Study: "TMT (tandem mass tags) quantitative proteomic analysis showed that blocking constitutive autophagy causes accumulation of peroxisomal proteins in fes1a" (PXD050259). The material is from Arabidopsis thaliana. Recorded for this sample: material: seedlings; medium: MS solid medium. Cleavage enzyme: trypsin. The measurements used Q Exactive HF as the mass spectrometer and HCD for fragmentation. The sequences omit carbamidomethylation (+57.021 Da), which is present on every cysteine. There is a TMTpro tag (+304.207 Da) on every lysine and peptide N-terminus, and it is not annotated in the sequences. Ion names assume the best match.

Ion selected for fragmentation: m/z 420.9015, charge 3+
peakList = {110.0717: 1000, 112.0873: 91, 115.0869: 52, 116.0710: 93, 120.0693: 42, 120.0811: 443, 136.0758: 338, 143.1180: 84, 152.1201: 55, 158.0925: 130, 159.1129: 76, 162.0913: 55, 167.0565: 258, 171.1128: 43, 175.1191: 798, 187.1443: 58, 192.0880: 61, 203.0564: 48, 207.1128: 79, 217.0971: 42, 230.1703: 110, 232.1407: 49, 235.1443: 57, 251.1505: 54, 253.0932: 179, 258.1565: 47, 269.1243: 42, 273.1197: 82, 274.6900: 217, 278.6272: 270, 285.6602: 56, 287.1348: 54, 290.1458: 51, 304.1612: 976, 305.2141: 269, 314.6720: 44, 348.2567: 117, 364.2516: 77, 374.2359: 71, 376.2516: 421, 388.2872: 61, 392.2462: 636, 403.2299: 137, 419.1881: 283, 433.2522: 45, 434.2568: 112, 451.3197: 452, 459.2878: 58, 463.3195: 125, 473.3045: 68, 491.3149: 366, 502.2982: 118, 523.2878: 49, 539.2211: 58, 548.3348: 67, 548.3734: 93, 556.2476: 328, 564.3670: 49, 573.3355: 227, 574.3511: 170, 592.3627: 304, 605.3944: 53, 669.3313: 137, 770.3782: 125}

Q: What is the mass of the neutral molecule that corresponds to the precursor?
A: First m/z − 1.00728, then × 3: 1259.683 Da.

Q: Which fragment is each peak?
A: 175.1191 is y1 | 304.1612 is y2 | 419.1881 is y3 | 556.2476 is y4 | 278.6272 is y4^2+ | 669.3313 is y5 | 770.3782 is y6 | 392.2462 is b1 | 491.3149 is b2 | 592.3627 is b3 | 158.0925 is y1-NH3 | 287.1348 is y2-NH3 | 539.2211 is y4-NH3 | 473.3045 is b2-H2O | 574.3511 is b3-H2O | 364.2516 is a1 | 463.3195 is a2 | 564.3670 is a3 | 251.1505 is internal-LH | 253.0932 is internal-HD | 110.0717 is imm(H) | 112.0873 is imm(R-NH3) | 305.2141 is whole tag

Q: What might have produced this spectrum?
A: SVTLHDER
Assignment confidence: almost certain